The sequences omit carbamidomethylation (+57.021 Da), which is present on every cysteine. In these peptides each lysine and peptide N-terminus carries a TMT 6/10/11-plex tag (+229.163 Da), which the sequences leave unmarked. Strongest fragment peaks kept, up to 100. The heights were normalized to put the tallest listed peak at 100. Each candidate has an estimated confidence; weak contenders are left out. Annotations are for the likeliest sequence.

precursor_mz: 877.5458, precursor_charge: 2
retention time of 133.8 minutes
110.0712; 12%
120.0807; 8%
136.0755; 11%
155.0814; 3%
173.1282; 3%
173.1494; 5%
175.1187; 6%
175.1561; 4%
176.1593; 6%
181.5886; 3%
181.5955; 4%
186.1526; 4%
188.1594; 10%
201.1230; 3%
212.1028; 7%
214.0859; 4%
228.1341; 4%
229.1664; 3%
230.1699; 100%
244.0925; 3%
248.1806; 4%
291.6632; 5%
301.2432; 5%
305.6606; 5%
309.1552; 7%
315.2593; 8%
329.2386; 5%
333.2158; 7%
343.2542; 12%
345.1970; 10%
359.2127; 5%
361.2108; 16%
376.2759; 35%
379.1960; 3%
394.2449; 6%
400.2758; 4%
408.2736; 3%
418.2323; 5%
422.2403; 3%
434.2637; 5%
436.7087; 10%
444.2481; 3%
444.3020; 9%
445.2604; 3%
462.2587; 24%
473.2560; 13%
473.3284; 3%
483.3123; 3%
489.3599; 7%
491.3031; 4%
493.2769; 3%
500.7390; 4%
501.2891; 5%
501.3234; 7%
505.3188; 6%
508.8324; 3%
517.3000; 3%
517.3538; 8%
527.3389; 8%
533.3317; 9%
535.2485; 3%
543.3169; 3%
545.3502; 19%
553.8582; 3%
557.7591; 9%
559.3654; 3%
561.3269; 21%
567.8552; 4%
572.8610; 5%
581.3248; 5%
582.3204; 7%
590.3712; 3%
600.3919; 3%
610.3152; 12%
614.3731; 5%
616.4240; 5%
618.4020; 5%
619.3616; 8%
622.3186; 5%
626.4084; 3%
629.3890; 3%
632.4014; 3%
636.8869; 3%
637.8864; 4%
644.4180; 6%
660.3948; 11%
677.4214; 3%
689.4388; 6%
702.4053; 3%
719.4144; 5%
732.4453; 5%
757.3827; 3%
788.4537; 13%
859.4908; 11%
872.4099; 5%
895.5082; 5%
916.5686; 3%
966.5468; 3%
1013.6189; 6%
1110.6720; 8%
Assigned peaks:
376.2759  y_1
489.3599  y_2
618.4020  y_3
689.4388  y_4
916.5686  y_6
1013.6189  y_7
1110.6720  y_8
343.2542  b_1
444.3020  b_2
545.3502  b_3
644.4180  b_4
600.3919  y_3-H2O
527.3389  b_3-H2O
626.4084  b_4-H2O
315.2593  a_1
517.3538  a_3
616.4240  a_4
230.1699  intact tag
Suggested sequence: LTTVPPNIAELK
Confidence: very high, 99%
PTMs: only the fixed ones; Theoretical neutral mass: 1753.0755 Da; Neutral mass: 1753.077 Da; Order not fixed by the main ion series: N7-I8

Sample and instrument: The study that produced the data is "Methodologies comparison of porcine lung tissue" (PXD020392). Sampled organism(s): Sus scrofa domesticus. Conditions of this sample: material: lung tissue; tmt mix: control and hydrogen sulfide inhalation lung samples; fraction: fraction 4. The enzyme used for digestion was trypsin. Instrument: Orbitrap Fusion Lumos; fragmentation: HCD.